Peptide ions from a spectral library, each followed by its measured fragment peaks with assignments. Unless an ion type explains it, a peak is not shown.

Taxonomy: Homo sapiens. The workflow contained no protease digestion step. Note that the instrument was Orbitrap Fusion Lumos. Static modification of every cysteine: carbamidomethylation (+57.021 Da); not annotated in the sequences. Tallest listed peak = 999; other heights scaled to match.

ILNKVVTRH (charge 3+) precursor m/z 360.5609
• [512.293,999] "y4"
• [611.361,971] "y5"
• [739.457,318] "y6"
• [413.224,318] "y3"
• [853.497,278] "y7"
• [966.581,263] "y8"
• [199.180,211] "a2"
• [156.076,150] "y1"
• [110.071,117] "immonium H"
• [243.144,112] "internal-NK"
• [370.231,100] "y6++"
• [455.296,91] "internal-LNKV"
• [342.213,81] "internal-NKV"
• [418.739,79] "y7-NH3++"
• [475.279,58] "y8-NH3++"
• [227.175,55] "b2"
• [357.224,55] "internal-VTR"
• [228.134,54] "internal-LN"
• [258.155,45] "internal-TR"
• [594.335,40] "y5-NH3"
• [456.294,40] "internal-VVTR"
• [441.281,38] "internal-NKVV"
• [495.264,33] "y4-NH3"
• [396.199,29] "y3-NH3"
P(correct): 0.99